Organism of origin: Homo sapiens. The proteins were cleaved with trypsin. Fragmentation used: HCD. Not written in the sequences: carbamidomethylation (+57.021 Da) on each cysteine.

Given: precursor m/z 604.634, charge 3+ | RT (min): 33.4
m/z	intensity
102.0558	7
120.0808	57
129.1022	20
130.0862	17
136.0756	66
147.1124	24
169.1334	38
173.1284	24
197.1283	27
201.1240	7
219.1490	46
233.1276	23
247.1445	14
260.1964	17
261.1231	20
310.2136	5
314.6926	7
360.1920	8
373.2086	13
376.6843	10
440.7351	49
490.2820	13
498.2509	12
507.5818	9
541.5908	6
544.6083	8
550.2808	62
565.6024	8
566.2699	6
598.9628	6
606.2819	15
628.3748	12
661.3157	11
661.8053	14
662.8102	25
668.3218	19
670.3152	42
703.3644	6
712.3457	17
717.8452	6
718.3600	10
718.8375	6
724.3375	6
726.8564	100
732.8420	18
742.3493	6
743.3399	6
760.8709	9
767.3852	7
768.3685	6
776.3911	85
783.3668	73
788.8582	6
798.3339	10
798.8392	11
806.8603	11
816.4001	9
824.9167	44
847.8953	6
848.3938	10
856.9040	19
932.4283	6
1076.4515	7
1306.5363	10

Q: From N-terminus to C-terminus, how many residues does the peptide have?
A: 14 residues in total.

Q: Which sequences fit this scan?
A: YPVIQTDDERERYK
Match probability: 0.99

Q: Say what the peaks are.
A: 726.86 y11++, 776.39 y12++, 136.08 immonium Y, 550.28 y13+++, 440.74 y6++, 824.92 y13++, 670.32 y10++, 169.13 int. PV-CO, 197.13 int. PV, 147.11 y1, 233.13 a2, 261.12 b2, 129.10 y1-H2O, 130.09 y1-NH3, 606.28 y9++, 661.81 y10-NH3++, 498.25 y7++, 661.32 y10-H2O++, 816.40 y13-NH3++, 360.19 b3, 767.39 y12-H2O++, 102.06 immonium E, 598.96 precursor-NH3+++, 717.85 y11-H2O++, 932.43 b8, 310.21 int. PVI